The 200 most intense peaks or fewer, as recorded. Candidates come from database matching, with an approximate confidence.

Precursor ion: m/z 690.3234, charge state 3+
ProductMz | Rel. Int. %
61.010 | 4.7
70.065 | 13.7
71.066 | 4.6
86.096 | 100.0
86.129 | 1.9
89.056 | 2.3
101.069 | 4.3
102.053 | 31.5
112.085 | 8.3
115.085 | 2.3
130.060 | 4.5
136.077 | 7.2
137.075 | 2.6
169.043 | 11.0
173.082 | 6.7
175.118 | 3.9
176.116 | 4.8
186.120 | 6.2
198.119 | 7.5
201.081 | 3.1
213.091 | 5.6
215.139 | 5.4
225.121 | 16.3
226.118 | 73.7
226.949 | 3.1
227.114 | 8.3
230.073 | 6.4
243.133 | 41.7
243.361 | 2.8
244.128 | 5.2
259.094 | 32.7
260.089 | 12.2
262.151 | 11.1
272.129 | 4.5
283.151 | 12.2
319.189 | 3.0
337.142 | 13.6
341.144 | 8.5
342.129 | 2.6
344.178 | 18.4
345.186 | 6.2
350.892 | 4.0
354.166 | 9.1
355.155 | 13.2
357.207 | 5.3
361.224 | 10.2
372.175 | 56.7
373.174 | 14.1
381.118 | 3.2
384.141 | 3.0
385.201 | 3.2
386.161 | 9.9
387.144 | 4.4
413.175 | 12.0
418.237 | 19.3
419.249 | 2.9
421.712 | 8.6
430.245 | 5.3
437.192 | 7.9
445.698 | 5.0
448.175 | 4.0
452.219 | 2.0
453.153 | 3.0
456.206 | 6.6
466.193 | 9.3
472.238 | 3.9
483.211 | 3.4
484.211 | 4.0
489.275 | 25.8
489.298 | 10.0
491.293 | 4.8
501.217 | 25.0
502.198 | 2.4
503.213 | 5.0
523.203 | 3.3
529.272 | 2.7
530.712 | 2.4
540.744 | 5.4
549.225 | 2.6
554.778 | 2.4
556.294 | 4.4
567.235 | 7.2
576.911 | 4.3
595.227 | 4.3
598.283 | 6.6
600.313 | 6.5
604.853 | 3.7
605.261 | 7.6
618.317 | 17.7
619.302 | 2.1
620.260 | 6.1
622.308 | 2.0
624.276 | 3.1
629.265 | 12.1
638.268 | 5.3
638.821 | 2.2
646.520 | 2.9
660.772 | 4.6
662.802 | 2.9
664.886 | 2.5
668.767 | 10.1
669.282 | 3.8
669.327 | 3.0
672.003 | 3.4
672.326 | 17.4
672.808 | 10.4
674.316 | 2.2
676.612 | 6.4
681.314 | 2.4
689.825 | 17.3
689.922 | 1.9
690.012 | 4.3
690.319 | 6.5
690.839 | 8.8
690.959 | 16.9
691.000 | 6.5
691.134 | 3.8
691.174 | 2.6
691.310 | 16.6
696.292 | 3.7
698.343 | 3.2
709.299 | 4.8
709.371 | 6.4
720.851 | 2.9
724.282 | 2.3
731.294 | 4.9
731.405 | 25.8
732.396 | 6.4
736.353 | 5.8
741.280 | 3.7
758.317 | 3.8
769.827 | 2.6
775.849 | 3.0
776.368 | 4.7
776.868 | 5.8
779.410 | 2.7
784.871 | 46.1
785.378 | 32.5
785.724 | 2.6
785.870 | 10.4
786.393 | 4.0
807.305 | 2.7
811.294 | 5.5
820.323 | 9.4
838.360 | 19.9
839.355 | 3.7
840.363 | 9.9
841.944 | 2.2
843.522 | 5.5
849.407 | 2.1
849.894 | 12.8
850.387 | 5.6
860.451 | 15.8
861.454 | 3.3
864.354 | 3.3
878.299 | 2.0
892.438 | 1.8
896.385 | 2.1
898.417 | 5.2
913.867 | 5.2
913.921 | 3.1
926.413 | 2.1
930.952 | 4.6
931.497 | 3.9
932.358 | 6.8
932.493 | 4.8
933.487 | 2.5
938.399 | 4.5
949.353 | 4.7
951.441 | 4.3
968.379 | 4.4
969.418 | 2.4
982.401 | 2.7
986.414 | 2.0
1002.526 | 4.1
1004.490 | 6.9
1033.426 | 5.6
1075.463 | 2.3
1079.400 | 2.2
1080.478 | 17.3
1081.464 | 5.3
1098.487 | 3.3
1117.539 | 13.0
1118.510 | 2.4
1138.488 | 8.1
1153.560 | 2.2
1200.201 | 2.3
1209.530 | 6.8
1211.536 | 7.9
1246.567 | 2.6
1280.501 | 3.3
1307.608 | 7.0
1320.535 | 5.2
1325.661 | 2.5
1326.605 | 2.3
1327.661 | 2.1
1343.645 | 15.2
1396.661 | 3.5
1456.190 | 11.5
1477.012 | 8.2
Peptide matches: {"(ac)-SLEEPQPEDAAELEAGVSR": 0.99}
Modifications: acetylation on the N-terminus
Error: -5.5 ppm
Bonds covered: 17 of 18
Species: Haloferax mediterranei
Assignments: imm P (70.065) | imm L/I (86.096) | imm R-NH3 (112.085) | y1 (175.118) | a2 (215.139) | b2-H2O (225.121) | PQ internal (226.118) | b2 (243.133) | GVS internal (244.128) | EE internal (259.094) | y2 (262.151) | PED internal (342.129) | a3 (344.178) | b3-H2O (354.166) | y7-H2O 2+ (357.207) | y3 (361.224) | b3 (372.175) | b3 isotope (373.174) | y4 (418.237) | b4-H2O (483.211) | y5 (489.275) | b4 (501.217) | b5 (598.283) | y6-H2O (600.313) | y6 (618.317) | y13 2+ (672.326) | b6-NH3 (709.299) | y7 (731.405) | y14 2+ (736.353) | y15-NH3 2+ (776.368) | y15-NH3 2+ isotope (776.868) | y15 2+ (784.871) | y15 2+ isotope (785.378) | y16 2+ (849.407) | y8 (860.451) | y8 isotope (861.454) | y17 2+ (913.921) | y9 (931.497) | y10 (1002.526) | y11 (1117.539) | b10 (1138.488) | b11 (1209.530) | y12 (1246.567) | b12-H2O (1320.535) | y13-NH3 (1326.605) | y13 (1343.645)

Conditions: In terms of species, the sample is from Haloferax mediterranei ATCC 33500. Proteins were cut into peptides with trypsin. MS2 fragmentation method: CID.